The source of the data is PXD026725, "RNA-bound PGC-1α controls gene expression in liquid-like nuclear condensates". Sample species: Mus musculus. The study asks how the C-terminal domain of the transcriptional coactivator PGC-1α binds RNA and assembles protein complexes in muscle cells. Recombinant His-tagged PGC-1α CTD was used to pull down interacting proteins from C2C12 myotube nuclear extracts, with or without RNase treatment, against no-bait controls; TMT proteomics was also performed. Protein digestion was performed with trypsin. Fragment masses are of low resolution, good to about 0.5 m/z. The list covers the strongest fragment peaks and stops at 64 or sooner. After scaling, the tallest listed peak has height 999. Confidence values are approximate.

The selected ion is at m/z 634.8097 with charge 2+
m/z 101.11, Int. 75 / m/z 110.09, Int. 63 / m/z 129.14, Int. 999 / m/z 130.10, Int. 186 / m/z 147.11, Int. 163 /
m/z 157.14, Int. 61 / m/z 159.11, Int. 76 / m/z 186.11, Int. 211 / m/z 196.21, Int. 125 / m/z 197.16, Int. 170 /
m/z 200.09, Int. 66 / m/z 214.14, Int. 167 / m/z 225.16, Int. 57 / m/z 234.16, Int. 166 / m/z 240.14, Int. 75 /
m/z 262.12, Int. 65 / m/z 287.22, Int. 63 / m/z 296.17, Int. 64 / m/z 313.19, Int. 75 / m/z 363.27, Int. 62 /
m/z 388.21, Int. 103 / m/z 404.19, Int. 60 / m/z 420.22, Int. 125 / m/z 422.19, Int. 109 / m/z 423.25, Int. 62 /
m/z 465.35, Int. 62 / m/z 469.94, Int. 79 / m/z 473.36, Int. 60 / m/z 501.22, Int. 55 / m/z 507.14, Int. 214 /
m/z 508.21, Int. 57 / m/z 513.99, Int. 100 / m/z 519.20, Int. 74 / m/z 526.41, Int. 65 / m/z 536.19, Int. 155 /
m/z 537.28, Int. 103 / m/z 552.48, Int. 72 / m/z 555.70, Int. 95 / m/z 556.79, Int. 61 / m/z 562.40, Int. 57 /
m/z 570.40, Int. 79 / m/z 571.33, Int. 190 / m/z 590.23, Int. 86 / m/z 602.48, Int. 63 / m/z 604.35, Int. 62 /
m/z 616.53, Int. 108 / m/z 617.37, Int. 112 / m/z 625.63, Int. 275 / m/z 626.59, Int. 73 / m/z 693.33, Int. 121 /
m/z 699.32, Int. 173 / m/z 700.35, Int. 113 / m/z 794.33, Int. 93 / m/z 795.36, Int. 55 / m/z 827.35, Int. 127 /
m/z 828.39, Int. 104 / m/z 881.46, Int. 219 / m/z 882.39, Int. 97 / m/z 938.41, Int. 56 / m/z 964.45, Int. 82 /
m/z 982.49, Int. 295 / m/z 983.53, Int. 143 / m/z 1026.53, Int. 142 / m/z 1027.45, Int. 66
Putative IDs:
#1 TGKTSTWSGESK: near certain, 99%
Modified residues: none
Theoretical neutral mass: 1267.6044 Da
Cleavages seen: 10 of 11
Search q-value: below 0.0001
Source protein: Nucleolin (Ncl, P09405)
Protein positions: 476-487
Ion assignments:
m/z 101.11, Int. 75 <n/a> / m/z 110.09, Int. 63 <n/a> / m/z 129.14, Int. 999 <y1-H2O> / m/z 130.10, Int. 186 <n/a> / m/z 147.11, Int. 163 <y1> /
m/z 157.14, Int. 61 <n/a> / m/z 159.11, Int. 76 <n/a> / m/z 186.11, Int. 211 <n/a> / m/z 196.21, Int. 125 <n/a> / m/z 197.16, Int. 170 <n/a> /
m/z 200.09, Int. 66 <n/a> / m/z 214.14, Int. 167 <n/a> / m/z 225.16, Int. 57 <n/a> / m/z 234.16, Int. 166 <y2> / m/z 240.14, Int. 75 <n/a> /
m/z 262.12, Int. 65 <n/a> / m/z 287.22, Int. 63 <b3> / m/z 296.17, Int. 64 <n/a> / m/z 313.19, Int. 75 <n/a> / m/z 363.27, Int. 62 <y3> /
m/z 388.21, Int. 103 <b4> / m/z 404.19, Int. 60 <n/a> / m/z 420.22, Int. 125 <y4> / m/z 422.19, Int. 109 <n/a> / m/z 423.25, Int. 62 <n/a> /
m/z 465.35, Int. 62 <n/a> / m/z 469.94, Int. 79 <n/a> / m/z 473.36, Int. 60 <n/a> / m/z 501.22, Int. 55 <n/a> / m/z 507.14, Int. 214 <y5> /
m/z 508.21, Int. 57 <y5 iso1> / m/z 513.99, Int. 100 <n/a> / m/z 519.20, Int. 74 <n/a> / m/z 526.41, Int. 65 <n/a> / m/z 536.19, Int. 155 <n/a> /
m/z 537.28, Int. 103 <n/a> / m/z 552.48, Int. 72 <n/a> / m/z 555.70, Int. 95 <y10++> / m/z 556.79, Int. 61 <n/a> / m/z 562.40, Int. 57 <n/a> /
m/z 570.40, Int. 79 <n/a> / m/z 571.33, Int. 190 <n/a> / m/z 590.23, Int. 86 <n/a> / m/z 602.48, Int. 63 <n/a> / m/z 604.35, Int. 62 <n/a> /
m/z 616.53, Int. 108 <n/a> / m/z 617.37, Int. 112 <n/a> / m/z 625.63, Int. 275 <p-H2O++> / m/z 626.59, Int. 73 <n/a> / m/z 693.33, Int. 121 <y6> /
m/z 699.32, Int. 173 <n/a> / m/z 700.35, Int. 113 <n/a> / m/z 794.33, Int. 93 <y7> / m/z 795.36, Int. 55 <y7 iso1> / m/z 827.35, Int. 127 <n/a> /
m/z 828.39, Int. 104 <n/a> / m/z 881.46, Int. 219 <y8> / m/z 882.39, Int. 97 <y8 iso1> / m/z 938.41, Int. 56 <n/a> / m/z 964.45, Int. 82 <y9-H2O> /
m/z 982.49, Int. 295 <y9> / m/z 983.53, Int. 143 <y9 iso1> / m/z 1026.53, Int. 142 <n/a> / m/z 1027.45, Int. 66 <n/a>